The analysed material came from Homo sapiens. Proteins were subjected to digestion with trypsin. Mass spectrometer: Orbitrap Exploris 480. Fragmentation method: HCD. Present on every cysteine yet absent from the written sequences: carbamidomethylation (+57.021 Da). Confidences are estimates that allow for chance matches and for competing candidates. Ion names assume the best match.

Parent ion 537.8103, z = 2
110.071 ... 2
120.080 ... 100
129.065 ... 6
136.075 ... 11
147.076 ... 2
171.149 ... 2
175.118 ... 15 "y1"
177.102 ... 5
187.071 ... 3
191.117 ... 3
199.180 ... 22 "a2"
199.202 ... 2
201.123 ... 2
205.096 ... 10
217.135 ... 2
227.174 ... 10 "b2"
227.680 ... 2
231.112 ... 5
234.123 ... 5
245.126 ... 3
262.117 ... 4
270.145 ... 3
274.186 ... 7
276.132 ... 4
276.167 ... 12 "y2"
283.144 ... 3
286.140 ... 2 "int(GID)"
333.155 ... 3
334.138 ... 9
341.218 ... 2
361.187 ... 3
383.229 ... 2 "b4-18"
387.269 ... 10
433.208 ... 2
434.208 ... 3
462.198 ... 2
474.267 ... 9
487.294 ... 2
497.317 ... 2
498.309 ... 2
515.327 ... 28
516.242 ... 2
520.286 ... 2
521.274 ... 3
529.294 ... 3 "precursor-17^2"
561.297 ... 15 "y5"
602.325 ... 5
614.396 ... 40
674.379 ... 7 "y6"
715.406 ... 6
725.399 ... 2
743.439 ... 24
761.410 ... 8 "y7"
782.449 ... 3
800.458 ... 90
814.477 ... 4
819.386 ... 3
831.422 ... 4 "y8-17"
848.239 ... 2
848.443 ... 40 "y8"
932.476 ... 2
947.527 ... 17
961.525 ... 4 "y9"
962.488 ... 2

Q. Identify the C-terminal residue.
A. The residue is arginine (R).

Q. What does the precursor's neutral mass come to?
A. That works out to 1073.606 Da: (m/z − 1.00728) × 2.

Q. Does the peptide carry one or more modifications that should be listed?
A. None to report.

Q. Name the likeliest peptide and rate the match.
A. LLSSLGIDTR
Estimated probability: 0.99

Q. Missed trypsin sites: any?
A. No missed sites.